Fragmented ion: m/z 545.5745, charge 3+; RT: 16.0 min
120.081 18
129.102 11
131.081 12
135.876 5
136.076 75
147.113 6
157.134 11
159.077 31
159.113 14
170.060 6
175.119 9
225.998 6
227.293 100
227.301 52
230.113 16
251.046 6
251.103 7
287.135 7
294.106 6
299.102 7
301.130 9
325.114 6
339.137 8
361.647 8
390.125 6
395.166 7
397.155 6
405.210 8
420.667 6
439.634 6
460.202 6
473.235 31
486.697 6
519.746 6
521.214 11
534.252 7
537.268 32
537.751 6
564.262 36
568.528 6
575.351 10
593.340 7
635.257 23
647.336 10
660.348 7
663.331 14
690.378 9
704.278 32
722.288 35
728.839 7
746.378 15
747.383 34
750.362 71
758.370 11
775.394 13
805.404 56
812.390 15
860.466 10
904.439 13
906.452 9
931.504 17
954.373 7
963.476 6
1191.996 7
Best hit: HYGYNSYSVSNSEK (very strong, 99%)
Chemical formula: C71H99N19O26
Mass error: +0.5 ppm
Matched intensity: 35%
Bonds covered: 8 of 13
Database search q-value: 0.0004
Species: Homo sapiens
Order not fixed by the main ion series: H1-Y2, G3-Y4, S10-E13
Peak assignments: y1-H2O at 129.102; imm. Y at 136.076; y1 at 147.113; y4-H2O^2+ at 230.113; b2 at 301.130; b6^2+ at 361.647; y4-NH3 at 460.202; b8^2+ at 486.697; b4 at 521.214; y5 at 564.262; b5 at 635.257; y6 at 663.331; b6-H2O at 704.278; b6 at 722.288; y7 at 750.362; b8-H2O at 954.373
Probable second peptide in the scan: GAGTDDSTLVR/2 at m/z 546.27, with y1 at 175.119; b4 at 287.135; y5 at 575.351; y6 at 690.378; y7 at 805.404; y8 at 906.452; y9 at 963.476

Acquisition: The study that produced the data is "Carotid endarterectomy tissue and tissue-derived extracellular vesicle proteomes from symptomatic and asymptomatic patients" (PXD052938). Organism(s): Homo sapiens. Protease: trypsin. Fragmentation by HCD; spectra measured on Orbitrap Exploris 480.